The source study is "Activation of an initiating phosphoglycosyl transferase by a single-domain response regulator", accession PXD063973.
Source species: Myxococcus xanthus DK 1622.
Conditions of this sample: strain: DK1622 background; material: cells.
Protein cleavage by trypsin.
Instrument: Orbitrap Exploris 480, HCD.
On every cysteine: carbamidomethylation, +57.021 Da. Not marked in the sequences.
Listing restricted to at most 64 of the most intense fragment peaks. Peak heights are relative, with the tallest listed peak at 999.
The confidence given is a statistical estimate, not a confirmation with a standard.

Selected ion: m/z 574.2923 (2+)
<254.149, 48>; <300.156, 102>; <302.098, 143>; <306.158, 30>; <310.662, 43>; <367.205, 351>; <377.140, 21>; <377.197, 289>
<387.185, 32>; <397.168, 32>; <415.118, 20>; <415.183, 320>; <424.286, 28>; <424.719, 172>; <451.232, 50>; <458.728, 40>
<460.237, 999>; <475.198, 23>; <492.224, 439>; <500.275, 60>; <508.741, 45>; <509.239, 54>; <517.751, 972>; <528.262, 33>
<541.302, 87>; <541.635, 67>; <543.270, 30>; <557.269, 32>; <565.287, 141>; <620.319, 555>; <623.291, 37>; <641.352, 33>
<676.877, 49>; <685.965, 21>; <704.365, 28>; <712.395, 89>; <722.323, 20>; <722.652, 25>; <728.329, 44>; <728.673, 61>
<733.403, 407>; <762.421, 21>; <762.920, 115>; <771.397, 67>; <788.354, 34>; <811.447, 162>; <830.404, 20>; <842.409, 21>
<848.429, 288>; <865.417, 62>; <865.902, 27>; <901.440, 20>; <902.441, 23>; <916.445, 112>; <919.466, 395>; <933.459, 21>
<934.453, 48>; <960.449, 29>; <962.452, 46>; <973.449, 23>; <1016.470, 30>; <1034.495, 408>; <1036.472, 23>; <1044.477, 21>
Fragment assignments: 306.158 (y_2+) | 377.197 (y_3+) | 492.224 (y_4+) | 620.319 (y_5+) | 310.662 (y_5++) | 733.403 (y_6+) | 367.205 (y_6++) | 848.429 (y_7+) | 424.719 (y_7++) | 919.466 (y_8+) | 460.237 (y_8++) | 1034.495 (y_9+) | 517.751 (y_9++) | 300.156 (b_3+) | 415.183 (b_4+) | 528.262 (b_5+) | 475.198 (y_4-NH3+) | 902.441 (y_8-NH3+) | 451.232 (y_8-H2O++) | 508.741 (y_9-H2O++) | 509.239 (y_9-NH3++) | 397.168 (b_4-H2O+) | 387.185 (a_4+) | 500.275 (a_5+) | 565.287 (p-H2O++) | 302.098 (DAD internal)
ID: IDADLKDAMR
Assignment confidence: 99%
Modified residues: none
Calculated mass: 1146.5703 Da
Mass error: -0.2 ppm
Bonds covered: 8 of 9
From protein: GatB/Yqey domain protein (MXAN_5202, Q1D1W8)
Position in protein: 31-40
Taxon: Myxococcus xanthus